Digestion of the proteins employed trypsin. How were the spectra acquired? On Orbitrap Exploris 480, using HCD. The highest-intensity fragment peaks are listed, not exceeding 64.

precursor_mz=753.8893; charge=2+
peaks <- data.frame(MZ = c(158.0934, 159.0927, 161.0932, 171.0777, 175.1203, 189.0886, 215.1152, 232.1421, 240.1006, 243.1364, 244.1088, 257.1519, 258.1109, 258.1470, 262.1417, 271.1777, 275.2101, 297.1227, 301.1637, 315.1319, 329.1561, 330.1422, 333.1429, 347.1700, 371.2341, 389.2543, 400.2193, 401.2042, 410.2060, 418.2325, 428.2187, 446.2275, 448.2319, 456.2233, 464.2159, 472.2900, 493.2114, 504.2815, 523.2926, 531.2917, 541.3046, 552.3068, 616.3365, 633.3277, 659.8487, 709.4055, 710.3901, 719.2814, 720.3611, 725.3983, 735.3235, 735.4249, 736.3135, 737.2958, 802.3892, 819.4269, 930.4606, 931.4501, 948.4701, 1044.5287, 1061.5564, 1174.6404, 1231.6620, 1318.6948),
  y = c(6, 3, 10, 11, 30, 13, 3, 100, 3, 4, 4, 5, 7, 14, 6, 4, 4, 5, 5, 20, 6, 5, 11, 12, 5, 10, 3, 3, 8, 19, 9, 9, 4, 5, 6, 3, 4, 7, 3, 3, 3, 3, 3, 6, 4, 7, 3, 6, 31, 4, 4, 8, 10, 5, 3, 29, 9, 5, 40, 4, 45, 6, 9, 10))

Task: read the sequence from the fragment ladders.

The neutral mass of the precursor (m/z 753.8893, 2+) is 1505.764 Da.

Here is the y series, read from the C-terminus and starting from water plus a proton (19.018):
y2 275.2101: +256.1923 = a gap consistent with K + K
y3 389.2543: +114.0442 = N
y4 504.2815: +115.0272 = D
y5 633.3277: +129.0462 = E
y6 720.3611: +87.0334 = S
y7 819.4269: +99.0658 = V
y8 948.4701: +129.0432 = E
y9 1061.5564: +113.0863 = L/I
y10 1174.6404: +113.0840 = L/I
y11 1231.6620: +57.0216 = G
y12 1318.6948: +87.0328 = S
Beyond the last y ion, up to the whole peptide (MH+): 188.08 = maybe G + M, or S + T; order not shown

b ladder, starting at 1.007 for a proton, read from the N-terminus:
b2 189.0886: +188.0813 = maybe G + M, or S + T; order not shown
b4 333.1429: +144.0543 = maybe G + S; order not shown
b5 446.2275: +113.0846 = L/I

That gives {188.0813}SGLLEVSEDN{256.1923}; these steps do not settle the rest. I and L are not distinguished.

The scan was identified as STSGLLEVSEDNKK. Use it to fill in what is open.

188.0813: ST, 188.080 by calculation
256.1923: KK, 256.190 by calculation
Calculated mass 1505.757 Da; observed 1505.764 Da.

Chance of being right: 99%
Fragment assignments: a2 = 161.0932, b2-H2O = 171.0777, b2 = 189.0886, int LE = 243.1364, b3-H2O = 258.1109, int SGL = 258.1470, y2 = 275.2101, b4-H2O = 315.1319, b4 = 333.1429, int SGLL = 371.2341, y3 = 389.2543, a5 = 418.2325, b5-H2O = 428.2187, b5 = 446.2275, y4 = 504.2815, b6-H2O = 541.3046, y11^2+ = 616.3365, y5 = 633.3277, y12^2+ = 659.8487, y6 = 720.3611, y7 = 819.4269, y8-H2O = 930.4606, y8-NH3 = 931.4501, y8 = 948.4701, y9-NH3 = 1044.5287, y9 = 1061.5564, y10 = 1174.6404, y11 = 1231.6620, y12 = 1318.6948